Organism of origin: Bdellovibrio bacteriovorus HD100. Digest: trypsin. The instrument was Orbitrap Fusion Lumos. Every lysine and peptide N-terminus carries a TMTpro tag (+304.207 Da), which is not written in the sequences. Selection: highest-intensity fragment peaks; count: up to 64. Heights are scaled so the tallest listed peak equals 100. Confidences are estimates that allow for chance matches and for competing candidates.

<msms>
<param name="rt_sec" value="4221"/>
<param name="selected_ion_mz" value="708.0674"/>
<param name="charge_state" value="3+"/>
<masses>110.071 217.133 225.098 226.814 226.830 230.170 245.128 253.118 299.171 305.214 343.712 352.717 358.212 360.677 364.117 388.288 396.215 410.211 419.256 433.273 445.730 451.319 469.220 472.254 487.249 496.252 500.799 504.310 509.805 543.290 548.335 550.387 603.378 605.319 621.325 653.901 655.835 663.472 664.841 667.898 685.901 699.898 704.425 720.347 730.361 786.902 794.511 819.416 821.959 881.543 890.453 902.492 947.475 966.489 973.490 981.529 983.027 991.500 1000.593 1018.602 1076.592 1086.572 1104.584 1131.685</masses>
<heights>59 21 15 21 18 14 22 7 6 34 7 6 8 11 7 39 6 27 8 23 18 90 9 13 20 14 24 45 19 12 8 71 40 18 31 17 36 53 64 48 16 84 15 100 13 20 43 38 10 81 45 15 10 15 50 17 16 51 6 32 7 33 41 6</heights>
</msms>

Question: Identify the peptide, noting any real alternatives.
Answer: NADDVATLHSMLVK (secure, 99%)

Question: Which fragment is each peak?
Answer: 110.071 [Imm-H], 225.098 [HS internal], 305.214 [intact tag], 419.256 [b1], 451.319 [y1], 469.220 [LHSM internal], 500.799 [y6-H2O²⁺], 509.805 [y6²⁺], 550.387 [y2], 605.319 [b3], 621.325 [b9²⁺], 655.835 [b10-H2O²⁺], 663.472 [y3], 664.841 [b10²⁺], 720.347 [b4], 730.361 [b11²⁺], 786.902 [b12²⁺], 794.511 [y4], 819.416 [b5], 881.543 [y5], 890.453 [b6], 973.490 [b7-H2O], 991.500 [b7], 1000.593 [y6-H2O], 1018.602 [y6], 1076.592 [a8], 1086.572 [b8-H2O], 1104.584 [b8], 1131.685 [y7]

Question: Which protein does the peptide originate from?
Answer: GTPase HflX (hflX, Q6MIB6), residues 396 to 409.